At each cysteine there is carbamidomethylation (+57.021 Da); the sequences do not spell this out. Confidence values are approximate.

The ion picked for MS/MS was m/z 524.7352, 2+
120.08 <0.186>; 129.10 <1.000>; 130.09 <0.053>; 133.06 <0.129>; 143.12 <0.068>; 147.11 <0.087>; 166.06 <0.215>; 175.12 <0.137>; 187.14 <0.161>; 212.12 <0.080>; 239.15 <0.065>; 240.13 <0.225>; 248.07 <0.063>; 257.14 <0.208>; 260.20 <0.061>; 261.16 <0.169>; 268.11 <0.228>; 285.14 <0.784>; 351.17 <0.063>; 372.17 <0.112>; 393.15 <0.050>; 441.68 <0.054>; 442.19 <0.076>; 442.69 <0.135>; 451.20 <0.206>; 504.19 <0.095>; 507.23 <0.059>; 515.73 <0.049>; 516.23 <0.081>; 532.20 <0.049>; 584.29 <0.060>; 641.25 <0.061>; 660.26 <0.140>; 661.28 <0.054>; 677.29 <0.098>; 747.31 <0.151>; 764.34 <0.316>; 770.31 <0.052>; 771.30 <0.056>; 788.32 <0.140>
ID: FHSCQQKN
Certainty: very strong, 99%
Molecular formula: C43H65N15O14S | Theoretical neutral mass: 1047.4556 Da | Matched intensity: 53% | Bond coverage: 7 of 7 | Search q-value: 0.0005 | Precursor neutral mass: 1047.456 Da
Peaks accounted for: {"133.06": "y1", "261.16": "y2", "764.34": "y6", "451.20": "y7²⁺", "285.14": "b2", "372.17": "b3", "532.20": "b4", "660.26": "b5", "788.32": "b6", "747.31": "y6-NH3", "442.19": "y7-H2O²⁺", "442.69": "y7-NH3²⁺", "770.31": "b6-H2O", "771.30": "b6-NH3", "257.14": "a2", "515.73": "precursor-H2O²⁺", "516.23": "precursor-NH3²⁺", "248.07": "int SC", "504.19": "int SCQQ", "120.08": "imm. F"}

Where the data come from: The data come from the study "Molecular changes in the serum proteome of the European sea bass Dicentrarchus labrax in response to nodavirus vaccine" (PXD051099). Sample organism: Dicentrarchus labrax. The sample: material: blood serum. The enzyme used for digestion was trypsin. Recorded on Orbitrap Exploris 480.